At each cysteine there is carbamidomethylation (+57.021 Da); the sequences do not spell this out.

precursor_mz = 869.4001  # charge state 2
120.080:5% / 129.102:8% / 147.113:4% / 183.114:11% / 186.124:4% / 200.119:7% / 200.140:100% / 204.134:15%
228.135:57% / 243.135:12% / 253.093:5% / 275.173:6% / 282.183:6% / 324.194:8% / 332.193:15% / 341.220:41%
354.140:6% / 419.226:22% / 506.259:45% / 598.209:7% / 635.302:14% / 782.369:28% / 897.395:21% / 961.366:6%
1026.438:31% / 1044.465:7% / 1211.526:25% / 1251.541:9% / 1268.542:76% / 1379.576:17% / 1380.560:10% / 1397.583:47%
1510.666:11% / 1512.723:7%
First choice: NLLEGGQEDFESSGAGK
P(correct): 99%
Also possible: none found
Calculated mass: 1736.7853 Da | Mass error: +0.2 ppm | Backbone bonds with an ion: 14 of 16 | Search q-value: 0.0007 | Protein: Keratin, type I cytoskeletal 9 (KRT9, P35527) | Organism: Homo sapiens | Precursor neutral mass: 1736.786 Da | Specificity: one end was not made by the enzyme | Order taken from the database: N1-L2, G6-Q7
Labelled peaks: {"immonium F": 120.080, "y_1-H2O": 129.102, "y_1": 147.113, "y_2-H2O": 186.124, "a_2": 200.140, "y_2": 204.134, "b_2": 228.135, "internal LE": 243.135, "y_3": 275.173, "b_3-NH3": 324.194, "y_4": 332.193, "b_3": 341.220, "y_5": 419.226, "y_6": 506.259, "y_7": 635.302, "y_8": 782.369, "y_9": 897.395, "y_10": 1026.438, "y_12": 1211.526, "y_13": 1268.542, "y_14-H2O": 1379.576, "y_14-NH3": 1380.560, "y_14": 1397.583, "y_15": 1510.666}

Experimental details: Biological source: Homo sapiens. The protease here was trypsin. The instrument in this experiment was Orbitrap Fusion Lumos. Peaks come from MaxQuant's processed lists, in which most multiply charged fragments are given as 1+.